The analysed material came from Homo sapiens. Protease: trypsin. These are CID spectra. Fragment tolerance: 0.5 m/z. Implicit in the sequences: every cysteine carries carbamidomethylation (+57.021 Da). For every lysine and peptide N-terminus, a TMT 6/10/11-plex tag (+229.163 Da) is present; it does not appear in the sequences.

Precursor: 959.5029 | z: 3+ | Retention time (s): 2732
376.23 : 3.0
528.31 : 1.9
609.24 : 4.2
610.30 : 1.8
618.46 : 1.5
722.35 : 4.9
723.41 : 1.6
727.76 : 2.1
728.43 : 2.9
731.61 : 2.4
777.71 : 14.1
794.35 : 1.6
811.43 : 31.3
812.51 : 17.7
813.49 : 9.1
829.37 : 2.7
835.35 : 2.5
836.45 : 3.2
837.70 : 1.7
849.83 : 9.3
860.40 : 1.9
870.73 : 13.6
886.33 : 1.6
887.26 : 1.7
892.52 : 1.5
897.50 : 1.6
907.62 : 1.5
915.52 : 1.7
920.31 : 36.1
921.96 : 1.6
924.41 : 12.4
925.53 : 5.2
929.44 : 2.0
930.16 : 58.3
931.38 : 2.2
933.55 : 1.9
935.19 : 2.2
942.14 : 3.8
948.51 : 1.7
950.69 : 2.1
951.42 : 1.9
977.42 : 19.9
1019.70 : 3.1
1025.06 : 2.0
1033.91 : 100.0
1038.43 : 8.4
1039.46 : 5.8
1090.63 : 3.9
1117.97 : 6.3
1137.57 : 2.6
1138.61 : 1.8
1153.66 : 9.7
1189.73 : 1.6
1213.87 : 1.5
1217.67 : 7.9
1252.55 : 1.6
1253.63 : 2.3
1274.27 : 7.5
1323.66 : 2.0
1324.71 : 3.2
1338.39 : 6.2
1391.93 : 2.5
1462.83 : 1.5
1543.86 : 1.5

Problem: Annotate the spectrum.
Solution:
- 811.43: y8
- 924.41: y9 +L
- 1038.43: y10 +N
- 1137.57: y11 +V
- 836.45: b5
- 727.76: b10^2
- 777.71: b11^2 +V
- 870.73: b13^2 +AD
- 920.31: b14^2 +V
- 977.42: b15^2 +N
- 1033.91: b16^2 +L
- 812.51: y8 iso1
- 925.53: y9 iso1
- 1039.46: y10 iso1
- 1138.61: y11 iso1

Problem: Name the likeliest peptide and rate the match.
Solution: LQVEHPCTEMVADVNLPAAQLQIA
Estimated probability: 0.99
Next best: -

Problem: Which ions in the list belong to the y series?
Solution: y8, y9, y10 and y11.

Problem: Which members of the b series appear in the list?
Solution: b5, b10, b11, b13, b14, b15 and b16.

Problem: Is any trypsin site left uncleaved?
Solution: No missed sites.